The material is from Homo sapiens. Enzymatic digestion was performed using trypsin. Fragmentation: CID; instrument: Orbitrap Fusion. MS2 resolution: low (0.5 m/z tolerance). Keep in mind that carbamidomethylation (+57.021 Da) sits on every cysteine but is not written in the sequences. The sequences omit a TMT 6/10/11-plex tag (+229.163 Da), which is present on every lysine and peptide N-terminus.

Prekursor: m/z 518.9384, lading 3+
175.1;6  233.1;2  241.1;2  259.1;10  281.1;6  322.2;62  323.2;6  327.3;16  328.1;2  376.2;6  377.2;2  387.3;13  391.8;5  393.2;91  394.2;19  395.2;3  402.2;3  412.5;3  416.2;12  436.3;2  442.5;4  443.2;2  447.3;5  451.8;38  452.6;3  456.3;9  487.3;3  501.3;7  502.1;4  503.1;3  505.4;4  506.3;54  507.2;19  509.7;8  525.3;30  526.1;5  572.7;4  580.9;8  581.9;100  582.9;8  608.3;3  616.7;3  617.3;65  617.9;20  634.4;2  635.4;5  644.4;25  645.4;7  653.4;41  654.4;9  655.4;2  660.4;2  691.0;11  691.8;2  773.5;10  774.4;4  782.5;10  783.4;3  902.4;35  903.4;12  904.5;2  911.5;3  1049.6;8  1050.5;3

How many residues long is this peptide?
11 residues in total.

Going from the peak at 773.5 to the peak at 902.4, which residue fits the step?
Difference 128.9, in line with glutamate (E) (residue mass 129.0).

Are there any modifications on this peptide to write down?
The answer is no.

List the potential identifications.
ADVEEEFLAFR (firm)

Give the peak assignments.
y1 175.1
y2 322.2
y5^2 327.3
y3-NH3 376.2
y3-NH3+i 377.2
b5^2 387.3
y6^2 391.8
y3 393.2
y3+i 394.2
b2 416.2
b6^2 451.8
y7^2 456.3
a3 487.3
y4 506.3
y4+i 507.2
b7^2 525.3
b8^2 581.9
b9-H2O^2 608.3
b9^2 617.3
b4 644.4
b4+i 645.4
y5 653.4
y5+i 654.4
b10^2 691.0
b5 773.5
b5+i 774.4
y6 782.5
y6+i 783.4
b6 902.4
b6+i 903.4
y7 911.5
b7 1049.6
b7+i 1050.5

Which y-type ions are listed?
y1, y2, y3, y4, y5, y6 and y7.

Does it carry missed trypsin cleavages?
Zero missed sites.

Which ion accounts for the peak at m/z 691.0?
Peak m/z 691.0 -> b10^2: the first 10 residues (ADVEEEFLAF), charge 2+.

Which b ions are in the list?
b2, b4, b5, b6, b7, b8, b9 and b10.